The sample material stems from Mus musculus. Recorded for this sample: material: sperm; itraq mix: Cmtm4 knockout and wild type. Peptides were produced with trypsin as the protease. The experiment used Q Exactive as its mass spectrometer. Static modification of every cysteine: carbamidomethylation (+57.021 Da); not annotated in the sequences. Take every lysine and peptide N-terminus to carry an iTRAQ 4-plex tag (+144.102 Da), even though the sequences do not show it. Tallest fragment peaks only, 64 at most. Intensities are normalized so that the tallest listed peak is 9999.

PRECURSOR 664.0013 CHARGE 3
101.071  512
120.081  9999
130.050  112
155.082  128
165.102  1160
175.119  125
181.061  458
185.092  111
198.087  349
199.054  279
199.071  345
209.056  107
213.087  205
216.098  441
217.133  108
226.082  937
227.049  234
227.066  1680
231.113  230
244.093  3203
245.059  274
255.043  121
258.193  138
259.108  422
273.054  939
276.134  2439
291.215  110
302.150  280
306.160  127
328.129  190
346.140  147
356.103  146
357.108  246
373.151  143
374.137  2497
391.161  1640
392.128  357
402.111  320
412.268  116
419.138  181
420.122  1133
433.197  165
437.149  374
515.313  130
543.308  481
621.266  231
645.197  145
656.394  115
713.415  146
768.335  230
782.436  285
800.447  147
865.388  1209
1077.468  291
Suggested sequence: LPGMIGSLPDPFGEEMR
How sure: firm
PTMs: only the fixed ones
Formula: C85[13C]3H140N21[15N]O26S2
Calculated monoisotopic mass: 1988.9822 Da
Error: -0.0 ppm
Intensity explained: 39%
Bond coverage: 12 of 16
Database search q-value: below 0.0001
Precursor neutral mass: 1988.982 Da
Peaks accounted for: 120.081: F immonium | 175.119: y1 | 258.193: b1 | 302.150: internal PFG | 306.160: y2 | 412.268: b3 | 433.197: y7 2+ | 515.313: a4 | 543.308: b4 | 621.266: y5 | 656.394: b5 | 713.415: b6 | 768.335: y6 | 782.436: b7-H2O | 800.447: b7 | 865.388: y7 | 1077.468: y9